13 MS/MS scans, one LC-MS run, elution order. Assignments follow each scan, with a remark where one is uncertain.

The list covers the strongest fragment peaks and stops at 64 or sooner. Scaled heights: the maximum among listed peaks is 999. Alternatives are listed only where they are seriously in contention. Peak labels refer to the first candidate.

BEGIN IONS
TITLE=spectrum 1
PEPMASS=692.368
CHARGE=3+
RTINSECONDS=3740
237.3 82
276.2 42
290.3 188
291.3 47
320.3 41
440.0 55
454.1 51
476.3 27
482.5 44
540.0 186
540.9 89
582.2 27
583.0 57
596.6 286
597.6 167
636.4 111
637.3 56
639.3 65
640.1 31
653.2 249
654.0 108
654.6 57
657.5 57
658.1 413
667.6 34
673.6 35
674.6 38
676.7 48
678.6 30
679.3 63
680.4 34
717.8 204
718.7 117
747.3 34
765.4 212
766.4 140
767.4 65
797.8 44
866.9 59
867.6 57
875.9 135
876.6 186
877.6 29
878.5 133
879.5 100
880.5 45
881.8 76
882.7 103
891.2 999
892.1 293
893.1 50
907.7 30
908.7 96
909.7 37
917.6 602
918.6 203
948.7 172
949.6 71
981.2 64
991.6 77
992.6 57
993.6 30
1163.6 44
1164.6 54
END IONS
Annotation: nothing assigned
Ranking: none found

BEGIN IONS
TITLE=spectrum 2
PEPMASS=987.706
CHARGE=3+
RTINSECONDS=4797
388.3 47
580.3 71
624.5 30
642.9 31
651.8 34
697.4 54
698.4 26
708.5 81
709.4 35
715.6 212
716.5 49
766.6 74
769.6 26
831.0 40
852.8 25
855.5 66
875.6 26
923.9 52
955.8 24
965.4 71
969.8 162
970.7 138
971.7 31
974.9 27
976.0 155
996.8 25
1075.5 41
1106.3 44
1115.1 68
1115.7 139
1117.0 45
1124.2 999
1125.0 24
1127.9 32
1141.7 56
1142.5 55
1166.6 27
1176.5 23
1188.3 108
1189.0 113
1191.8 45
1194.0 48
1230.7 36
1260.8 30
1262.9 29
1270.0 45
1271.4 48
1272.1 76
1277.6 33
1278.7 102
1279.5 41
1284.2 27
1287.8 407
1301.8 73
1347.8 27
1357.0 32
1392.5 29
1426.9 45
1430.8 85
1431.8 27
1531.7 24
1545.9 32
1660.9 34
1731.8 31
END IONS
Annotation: {"y6": 708.5, "y7 +F": 855.5, "y8 +D": 970.7, "y10 +GN": 1141.7, "y13 +DDC[Carbamidomethyl]": 1531.7, "y13(2+)": 766.6, "y15 +AE": 1731.8, "y18(2+) +C[Propionamide]ED": 1075.5, "y19(2+) +P": 1124.2, "y20(2+) +E": 1188.3, "y22(2+) +PT": 1287.8, "b3 +QC[Carbamidomethyl]V": 388.3, "b6 +PTE": 715.6, "b9 +PC[Propionamide]E": 1115.7, "b10 +D": 1230.7, "b12 +AE": 1430.8, "b13 +D": 1545.9, "b17(2+)": 996.8, "b20(2+) +DFQ": 1191.8, "y22-H2O(2+)": 1278.7, "b6-H2O": 697.4, "y6 M+1": 709.4, "b6 M+1": 716.5, "y8 M+1": 971.7, "b12 M+1": 1431.8}
Ranking:
- QC[Carbamidomethyl]VPTEPC[Propionamide]EDAEDDC[Carbamidomethyl]GNDFQC[Carbamidomethyl]STGR (prob. 0.70)

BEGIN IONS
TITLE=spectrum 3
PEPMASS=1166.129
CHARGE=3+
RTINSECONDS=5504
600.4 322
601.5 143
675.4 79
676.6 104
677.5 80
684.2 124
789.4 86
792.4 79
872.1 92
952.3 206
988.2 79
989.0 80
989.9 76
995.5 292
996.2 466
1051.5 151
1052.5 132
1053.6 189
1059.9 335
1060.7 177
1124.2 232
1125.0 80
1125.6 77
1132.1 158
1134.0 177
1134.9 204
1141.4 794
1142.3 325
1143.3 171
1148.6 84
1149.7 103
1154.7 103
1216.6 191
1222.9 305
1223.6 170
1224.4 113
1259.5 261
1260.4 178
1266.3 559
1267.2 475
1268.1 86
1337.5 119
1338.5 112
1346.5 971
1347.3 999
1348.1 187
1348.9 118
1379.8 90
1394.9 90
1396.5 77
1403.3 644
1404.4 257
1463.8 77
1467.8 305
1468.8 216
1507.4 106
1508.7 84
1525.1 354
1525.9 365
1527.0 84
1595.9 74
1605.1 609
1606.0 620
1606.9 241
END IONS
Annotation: {"y5": 600.4, "y13(2+)": 792.4, "y14(2+) +C[Carbamidomethyl]": 872.1, "y15(2+) +C[Carbamidomethyl]": 952.3, "y16(2+) +S": 995.5, "y17(2+) +Q": 1059.9, "y18(2+) +Y": 1141.4, "y19(2+) +Y": 1222.9, "y20(2+) +S": 1266.3, "y21(2+) +C[Carbamidomethyl]": 1346.5, "y24(2+) +DEL": 1525.1, "b9": 1216.6, "b11 +YQ": 1507.4, "y12-H2O": 1463.8, "y18-H2O(2+)": 1132.1, "y25-H2O(2+)": 1595.9, "y5 M+1": 601.5}
Ranking:
- C[Carbamidomethyl]QC[Carbamidomethyl]DELC[Carbamidomethyl]SYYQSC[Carbamidomethyl]C[Carbamidomethyl]TDYTAE[Methyl]C[Carbamidomethyl]KPQVTR (prob. 0.15)
- C[Carbamidomethyl]QC[Carbamidomethyl]DELC[Carbamidomethyl]SYYQSC[Carbamidomethyl]C[Carbamidomethyl]TD[Methyl]YTAEC[Carbamidomethyl]KPQVTR (prob. 0.10)
- C[Carbamidomethyl]QC[Carbamidomethyl]DELC[Carbamidomethyl]SYYQSC[Carbamidomethyl]C[Carbamidomethyl]TDYTAEC[Carbamidomethyl]K[Methyl]PQVTR (prob. 0.10)
Positional isomers that this scan does not fully resolve.

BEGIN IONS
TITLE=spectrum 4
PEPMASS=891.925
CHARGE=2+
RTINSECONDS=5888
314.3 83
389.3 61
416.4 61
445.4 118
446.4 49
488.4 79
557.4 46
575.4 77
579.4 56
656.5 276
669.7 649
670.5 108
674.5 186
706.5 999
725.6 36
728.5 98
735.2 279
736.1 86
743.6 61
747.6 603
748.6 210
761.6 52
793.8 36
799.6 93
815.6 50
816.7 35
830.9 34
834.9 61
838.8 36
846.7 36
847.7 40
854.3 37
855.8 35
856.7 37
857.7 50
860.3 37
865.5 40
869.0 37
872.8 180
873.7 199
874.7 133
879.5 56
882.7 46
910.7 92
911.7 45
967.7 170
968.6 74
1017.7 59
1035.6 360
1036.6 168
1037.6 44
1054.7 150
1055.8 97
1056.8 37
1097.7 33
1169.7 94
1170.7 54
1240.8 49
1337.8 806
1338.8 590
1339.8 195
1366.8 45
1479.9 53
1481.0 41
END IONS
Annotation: {"y4": 416.4, "y5 +Y": 579.4, "y7 +PA": 747.6, "y8 +Y": 910.7, "y9 +G": 967.7, "y10 +S": 1054.7, "y11 +D": 1169.7, "y12 +A": 1240.8, "y13 +P": 1337.8, "y13(2+)": 669.7, "y14(2+) +M": 735.2, "y15(2+) +E": 799.6, "b3 +LAE": 314.3, "b4 +M": 445.4, "b7 +PAD": 728.5, "b8 +S": 815.6, "b10 +GY": 1035.6, "b13 +PAY": 1366.8, "b14 +L": 1479.9, "b10-H2O": 1017.7, "prec-H2O(2+)": 882.7, "b4 M+1": 446.4, "y7 M+1": 748.6, "y8 M+1": 911.7, "y9 M+1": 968.6, "b10 M+1": 1036.6, "y10 M+1": 1055.8, "y11 M+1": 1170.7, "y13 M+1": 1338.8, "b14 M+1": 1481.0}
Ranking:
- LAEMPADSGYPAYLGAR via the M+1 peak (prob. 0.90)
Calculated monoisotopic mass: 1780.8454 Da

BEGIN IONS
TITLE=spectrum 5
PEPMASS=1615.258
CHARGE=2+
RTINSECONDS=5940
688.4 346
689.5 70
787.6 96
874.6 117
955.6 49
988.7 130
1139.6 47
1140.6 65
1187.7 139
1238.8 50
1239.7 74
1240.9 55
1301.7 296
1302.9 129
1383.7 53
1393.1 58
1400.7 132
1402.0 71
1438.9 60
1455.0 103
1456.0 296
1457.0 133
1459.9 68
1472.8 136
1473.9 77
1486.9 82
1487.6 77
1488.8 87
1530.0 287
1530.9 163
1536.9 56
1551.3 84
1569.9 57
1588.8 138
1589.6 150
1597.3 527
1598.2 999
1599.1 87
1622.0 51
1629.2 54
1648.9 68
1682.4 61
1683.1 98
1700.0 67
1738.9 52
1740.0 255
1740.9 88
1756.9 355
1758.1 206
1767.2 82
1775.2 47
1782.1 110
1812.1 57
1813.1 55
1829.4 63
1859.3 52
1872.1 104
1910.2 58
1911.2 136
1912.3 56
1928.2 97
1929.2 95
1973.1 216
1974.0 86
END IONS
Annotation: {"y6": 688.4, "y7 +V": 787.6, "y8 +S": 874.6, "y9 +N": 988.7, "y11 +AQ": 1187.7, "y12 +N": 1301.7, "y13 +V": 1400.7, "y14 +E": 1530.0, "y16 +QV": 1756.9, "y17 +D": 1872.1, "y18 +T": 1973.1, "y27(2+)": 1486.9, "b13": 1472.8, "b15 +QV": 1700.0, "b17 +EV": 1928.2, "y16-H2O": 1738.9, "y16-NH3": 1740.0, "b8-NH3": 955.6, "b10-H2O": 1139.6, "b10-NH3": 1140.6, "b11-H2O": 1238.8, "b11-NH3": 1239.7, "b16-NH3": 1812.1, "b17-H2O": 1910.2, "y6 M+1": 689.5, "b11-NH3 M+1": 1240.9, "y12 M+1": 1302.9, "b13 M+1": 1473.9, "y14 M+1": 1530.9, "y16-NH3 M+1": 1740.9, "b16-NH3 M+1": 1813.1, "b17 M+1": 1929.2, "y18 M+1": 1974.0}
Ranking:
- QKQEEESLGQVTDQVEVNAQNSVPDEEAK via the M+1 peak (prob. 0.80)

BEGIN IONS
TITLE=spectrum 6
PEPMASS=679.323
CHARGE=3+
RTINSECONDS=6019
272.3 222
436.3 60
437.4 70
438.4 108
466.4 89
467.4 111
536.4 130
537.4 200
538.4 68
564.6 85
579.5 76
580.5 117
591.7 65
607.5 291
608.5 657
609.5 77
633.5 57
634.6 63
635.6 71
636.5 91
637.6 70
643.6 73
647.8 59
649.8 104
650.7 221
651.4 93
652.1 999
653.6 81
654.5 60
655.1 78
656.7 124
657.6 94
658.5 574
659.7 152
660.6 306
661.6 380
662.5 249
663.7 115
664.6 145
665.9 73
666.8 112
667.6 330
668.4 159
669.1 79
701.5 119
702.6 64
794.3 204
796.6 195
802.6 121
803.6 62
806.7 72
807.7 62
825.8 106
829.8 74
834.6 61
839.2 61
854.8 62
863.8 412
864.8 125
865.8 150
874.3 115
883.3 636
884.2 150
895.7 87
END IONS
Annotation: nothing assigned
Ranking: no peptide assigned

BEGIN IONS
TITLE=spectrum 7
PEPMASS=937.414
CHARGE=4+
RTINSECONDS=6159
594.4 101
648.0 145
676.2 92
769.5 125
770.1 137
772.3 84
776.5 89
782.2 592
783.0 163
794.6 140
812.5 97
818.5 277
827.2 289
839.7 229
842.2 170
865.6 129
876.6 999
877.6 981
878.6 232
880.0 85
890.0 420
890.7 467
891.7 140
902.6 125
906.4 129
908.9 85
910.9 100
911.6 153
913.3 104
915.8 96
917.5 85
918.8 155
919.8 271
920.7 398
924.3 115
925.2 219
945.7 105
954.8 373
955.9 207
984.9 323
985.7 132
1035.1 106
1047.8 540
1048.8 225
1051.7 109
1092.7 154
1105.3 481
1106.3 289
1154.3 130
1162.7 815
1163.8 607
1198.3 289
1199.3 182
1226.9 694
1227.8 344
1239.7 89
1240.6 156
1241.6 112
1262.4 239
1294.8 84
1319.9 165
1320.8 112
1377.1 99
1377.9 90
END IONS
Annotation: {"y15(2+)": 890.7, "y17(2+) +WE": 1047.8, "y19(2+) +DD": 1162.7, "y21(2+) +GA": 1226.9, "b7": 594.4, "b9 +SI": 794.6, "b10 +A": 865.6, "b14": 1294.8, "b14(2+)": 648.0, "b17(2+) +GAD": 769.5, "b18(2+) +D": 827.2, "b20(2+) +WE": 984.9, "b21(2+) +T": 1035.1, "b22(2+) +D": 1092.7, "y6 or b9-H2O": 776.5, "y9 or y18(2+)": 1105.3}
Ranking:
- ASAGHAVSIAQDDAGADDWETDPDFVN[Deamidated]DVSEKEQR (prob. 0.45)
- ASAGHAVSIAQDDAGADDWETDPDFVNDVSEKEQ[Deamidated]R (prob. 0.40)
Positional isomers that this scan does not fully resolve.

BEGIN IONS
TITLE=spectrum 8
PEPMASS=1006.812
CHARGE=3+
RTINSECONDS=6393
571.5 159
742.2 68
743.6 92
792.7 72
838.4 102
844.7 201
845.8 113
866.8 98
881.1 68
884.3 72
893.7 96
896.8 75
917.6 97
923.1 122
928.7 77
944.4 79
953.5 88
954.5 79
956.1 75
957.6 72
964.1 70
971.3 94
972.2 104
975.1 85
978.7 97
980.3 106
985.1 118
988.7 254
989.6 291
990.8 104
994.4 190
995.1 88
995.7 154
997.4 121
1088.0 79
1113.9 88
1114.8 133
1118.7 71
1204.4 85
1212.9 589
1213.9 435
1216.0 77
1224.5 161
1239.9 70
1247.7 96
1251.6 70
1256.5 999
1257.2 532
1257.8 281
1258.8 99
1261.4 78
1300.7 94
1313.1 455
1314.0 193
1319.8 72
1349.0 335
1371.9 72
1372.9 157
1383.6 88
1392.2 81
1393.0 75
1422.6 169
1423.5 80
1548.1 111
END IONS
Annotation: {"y6": 743.6, "y7 +T": 844.7, "y8 +I": 957.6, "y11 +SDC[Carbamidomethyl]": 1319.8, "y17(2+)": 995.7, "b5": 571.5, "b8 +PEM": 928.7, "b11 +TEV": 1257.8, "b12 +N": 1371.9, "b19(2+)": 1088.0, "y7 M+1": 845.8, "b11 M+1": 1258.8}
Ranking:
- VKNNDPEMTEVNVNN[Deamidated]SDC[Carbamidomethyl]ITNEILVR (prob. 0.45)
- VKNNDPEMTEVNVN[Deamidated]NSDC[Carbamidomethyl]ITNEILVR (prob. 0.20)
- VKNNDPEMTEVN[Deamidated]VNNSDC[Carbamidomethyl]ITNEILVR (prob. 0.20)
Positional isomers that this scan does not fully resolve.

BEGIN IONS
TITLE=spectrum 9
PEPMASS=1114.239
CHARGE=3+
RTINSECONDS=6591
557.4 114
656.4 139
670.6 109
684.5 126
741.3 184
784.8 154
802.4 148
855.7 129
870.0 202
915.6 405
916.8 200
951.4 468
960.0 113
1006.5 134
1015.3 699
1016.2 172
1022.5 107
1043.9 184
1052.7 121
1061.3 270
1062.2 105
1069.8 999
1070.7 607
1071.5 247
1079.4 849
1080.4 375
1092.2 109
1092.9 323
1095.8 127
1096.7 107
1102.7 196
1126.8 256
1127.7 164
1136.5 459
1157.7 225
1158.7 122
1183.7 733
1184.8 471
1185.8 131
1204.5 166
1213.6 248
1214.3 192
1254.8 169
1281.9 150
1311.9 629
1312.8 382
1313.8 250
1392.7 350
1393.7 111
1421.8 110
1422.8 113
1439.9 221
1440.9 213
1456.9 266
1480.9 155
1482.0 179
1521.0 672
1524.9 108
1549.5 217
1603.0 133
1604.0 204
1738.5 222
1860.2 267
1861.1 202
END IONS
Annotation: {"y6": 557.4, "y10": 915.6, "y12 +PG": 1069.8, "y13 +G": 1126.8, "y14 +G": 1183.7, "y15 +A": 1254.8, "y16 +G": 1311.9, "y17 +Q": 1439.9, "y18 +Y": 1603.0, "y18(2+)": 802.4, "y21 +SGL": 1860.2, "y23(2+) +II": 1043.9, "y24(2+) +P": 1092.2, "b12": 1482.0, "b16(2+)": 951.4, "b21(2+)": 1136.5, "b27(2+)": 1392.7, "b29(2+) +GA": 1456.9, "b30(2+) +Q": 1521.0, "b31(2+) +G": 1549.5, "y12-NH3": 1052.7, "b25-H2O(2+)": 1281.9, "b5 or y16(2+)": 656.4, "y10 M+1": 916.8, "y12 M+1": 1070.7, "y13 M+1": 1127.7, "y14 M+1": 1184.8, "y16 M+1": 1312.8, "y17 M+1": 1440.9, "y21 M+1": 1861.1}
Ranking:
- RKELEQ[Deamidated]VC[Carbamidomethyl]NPIISGLYQGAGGPGPGGFGAQGPK (prob. 0.45)
- RKELEQVC[Carbamidomethyl]N[Deamidated]PIISGLYQGAGGPGPGGFGAQGPK (prob. 0.40)
Positional isomers that this scan does not fully resolve.

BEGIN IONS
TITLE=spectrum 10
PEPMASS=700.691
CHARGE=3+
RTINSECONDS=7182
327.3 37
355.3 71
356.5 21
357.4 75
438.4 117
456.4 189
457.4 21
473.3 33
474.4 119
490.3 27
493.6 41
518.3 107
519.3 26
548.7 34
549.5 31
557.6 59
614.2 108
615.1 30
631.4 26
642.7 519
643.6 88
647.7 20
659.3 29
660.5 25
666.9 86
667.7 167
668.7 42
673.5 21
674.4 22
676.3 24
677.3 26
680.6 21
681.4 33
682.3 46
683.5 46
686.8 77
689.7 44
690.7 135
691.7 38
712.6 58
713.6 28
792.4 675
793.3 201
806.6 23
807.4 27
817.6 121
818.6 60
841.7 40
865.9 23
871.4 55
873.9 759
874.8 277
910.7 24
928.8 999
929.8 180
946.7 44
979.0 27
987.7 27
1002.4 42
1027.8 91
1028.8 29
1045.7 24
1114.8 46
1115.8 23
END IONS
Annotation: {"y4": 474.4, "y9(2+)": 557.6, "y10(2+) +L": 614.2, "y11(2+) +G": 642.7, "y13(2+) +WL": 792.4, "y14(2+) +Y": 873.9, "y15(2+) +E[Dehydrated]": 928.8, "b4": 355.3, "b5 +Y": 518.3, "b7 +WL": 817.6, "y4-H2O": 456.4, "b5 M+1": 519.3, "b7 M+1": 818.6}
Ranking:
- ADGE[Dehydrated]YWLGLQNM[Oxidation]HLLTLK (prob. 0.55)
- AD[Dehydrated]GEYWLGLQNM[Oxidation]HLLTLK (prob. 0.30)
Positional isomers that this scan does not fully resolve.

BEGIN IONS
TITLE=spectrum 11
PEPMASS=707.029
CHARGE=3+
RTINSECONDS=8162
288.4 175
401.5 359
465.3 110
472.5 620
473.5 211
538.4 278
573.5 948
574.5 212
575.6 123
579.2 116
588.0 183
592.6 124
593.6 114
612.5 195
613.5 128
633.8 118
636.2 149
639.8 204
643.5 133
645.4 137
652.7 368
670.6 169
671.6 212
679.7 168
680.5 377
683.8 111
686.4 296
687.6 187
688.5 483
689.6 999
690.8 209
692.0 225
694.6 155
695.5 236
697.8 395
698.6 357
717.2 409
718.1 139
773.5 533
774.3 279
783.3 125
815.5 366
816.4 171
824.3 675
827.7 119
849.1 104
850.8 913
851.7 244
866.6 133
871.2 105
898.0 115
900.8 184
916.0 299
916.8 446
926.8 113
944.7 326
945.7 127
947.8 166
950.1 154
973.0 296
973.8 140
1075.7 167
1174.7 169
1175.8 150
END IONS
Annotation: {"y2 +LR": 288.4, "y3 +L": 401.5, "y4 +A": 472.5, "y5 +T": 573.5, "y6 +L": 686.4, "y7 +E": 815.5, "y8 +E": 944.7, "b6": 612.5, "b10": 1075.7, "b10(2+)": 538.4, "b11 +V": 1174.7, "b11(2+)": 588.0, "b12(2+) +E": 652.7, "b13(2+) +E": 717.2, "b14(2+) +L": 773.5, "b15(2+) +T": 824.3, "b17(2+) +AL": 916.0, "b18(2+) +L": 973.0, "b5-H2O": 465.3, "b12-H2O(2+)": 643.5, "b16-H2O(2+)": 850.8, "y4 M+1": 473.5, "y5 M+1": 574.5, "y7 M+1": 816.4, "y8 M+1": 945.7, "b11 M+1": 1175.8}
Ranking:
- LAGQLESM[Oxidation]NDVEELTALLR via the M+1 peak (prob. 0.55)
- LAGQLESM[Oxidation]N[Deamidated]DVEELTALLR (prob. 0.25)

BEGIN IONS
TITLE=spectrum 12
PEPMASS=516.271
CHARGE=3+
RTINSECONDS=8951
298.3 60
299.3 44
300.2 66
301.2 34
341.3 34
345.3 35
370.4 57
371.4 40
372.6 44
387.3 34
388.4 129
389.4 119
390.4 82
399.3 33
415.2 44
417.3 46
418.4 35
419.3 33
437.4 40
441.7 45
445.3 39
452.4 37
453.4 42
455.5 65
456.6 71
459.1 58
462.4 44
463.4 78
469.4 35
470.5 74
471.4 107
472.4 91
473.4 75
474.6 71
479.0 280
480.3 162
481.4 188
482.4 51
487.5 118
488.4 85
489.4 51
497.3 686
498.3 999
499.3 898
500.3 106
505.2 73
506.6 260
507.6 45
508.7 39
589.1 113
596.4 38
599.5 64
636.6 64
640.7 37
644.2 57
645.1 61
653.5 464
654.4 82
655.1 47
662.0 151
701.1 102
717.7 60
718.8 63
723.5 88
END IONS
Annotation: {"y9(2+)": 589.1, "y10(2+) +E": 653.5, "b11(2+)": 701.1}
Ranking:
- LKEC[Carbamidomethyl]C[Propionamide]DKPLLEK (prob. 0.45)

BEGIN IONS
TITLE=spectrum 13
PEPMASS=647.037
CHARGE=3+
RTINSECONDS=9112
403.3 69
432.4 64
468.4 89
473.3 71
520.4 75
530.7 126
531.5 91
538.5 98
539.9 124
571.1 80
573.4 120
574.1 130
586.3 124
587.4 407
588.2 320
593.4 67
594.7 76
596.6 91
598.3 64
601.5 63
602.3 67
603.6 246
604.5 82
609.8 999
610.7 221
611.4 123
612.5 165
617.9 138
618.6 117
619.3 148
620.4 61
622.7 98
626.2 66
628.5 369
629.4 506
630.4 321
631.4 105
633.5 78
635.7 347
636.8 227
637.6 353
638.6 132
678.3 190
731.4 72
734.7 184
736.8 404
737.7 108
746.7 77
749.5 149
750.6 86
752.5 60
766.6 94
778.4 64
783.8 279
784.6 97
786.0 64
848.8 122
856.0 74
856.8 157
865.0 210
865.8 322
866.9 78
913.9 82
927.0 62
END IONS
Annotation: nothing assigned
Ranking: unidentified

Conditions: The analysed material came from Homo sapiens. Sample conditions: material: carotid atherosclerotic plaque tissue; clinical group: carotid atherosclerosis; method: SDS-PAGE in-gel tryptic digest, label-free LC-MS/MS; fraction: gel band 8. The proteins underwent trypsin digestion. How were the ions fragmented? By CID. MS2 resolution: low (0.5 m/z tolerance).